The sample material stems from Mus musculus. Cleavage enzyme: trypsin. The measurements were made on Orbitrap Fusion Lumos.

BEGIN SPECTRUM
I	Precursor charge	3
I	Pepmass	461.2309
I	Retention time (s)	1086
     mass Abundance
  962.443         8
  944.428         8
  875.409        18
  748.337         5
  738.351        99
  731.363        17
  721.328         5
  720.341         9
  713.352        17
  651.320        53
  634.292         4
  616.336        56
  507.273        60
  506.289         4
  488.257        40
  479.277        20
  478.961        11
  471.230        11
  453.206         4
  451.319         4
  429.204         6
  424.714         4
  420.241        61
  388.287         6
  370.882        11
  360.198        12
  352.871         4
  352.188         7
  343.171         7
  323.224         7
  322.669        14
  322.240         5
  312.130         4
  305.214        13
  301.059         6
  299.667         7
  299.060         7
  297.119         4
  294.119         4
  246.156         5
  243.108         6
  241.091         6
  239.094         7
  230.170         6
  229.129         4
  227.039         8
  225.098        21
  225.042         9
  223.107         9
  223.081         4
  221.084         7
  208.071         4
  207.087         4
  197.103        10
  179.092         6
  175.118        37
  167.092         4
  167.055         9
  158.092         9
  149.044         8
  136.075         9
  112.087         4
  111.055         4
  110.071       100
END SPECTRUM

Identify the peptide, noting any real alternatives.
(+304.21)-DSHSYQNAR
Probability correct: 99%

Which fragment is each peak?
{"imm(H)": 110.07, "imm(R-NH3)": 112.09, "imm(Y)": 136.08, "y(1)-NH3": 158.09, "y(1)": 175.12, "internal SH-CO": 197.10, "internal SH-H2O": 207.09, "internal SH": 225.10, "y(2)-NH3": 229.13, "internal QN": 243.11, "y(2)": 246.16, "internal SHS-H2O": 294.12, "tag ion": 305.21, "internal SHS": 312.13, "b(3)²⁺": 322.67, "y(3)-NH3": 343.17, "y(3)": 360.20, "b(1)": 420.24, "y(7)-H2O²⁺": 429.20, "y(4)-NH3": 471.23, "a(2)": 479.28, "y(4)": 488.26, "b(2)": 507.27, "a(3)": 616.34, "y(5)-NH3": 634.29, "y(5)": 651.32, "b(4)-H2O": 713.35, "y(6)-H2O": 720.34, "y(6)-NH3": 721.33, "b(4)": 731.36, "y(6)": 738.35, "y(7)": 875.41, "y(8)-H2O": 944.43, "y(8)": 962.44}

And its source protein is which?
Integrin alpha-11 (Itga11, P61622), residues 533 to 541.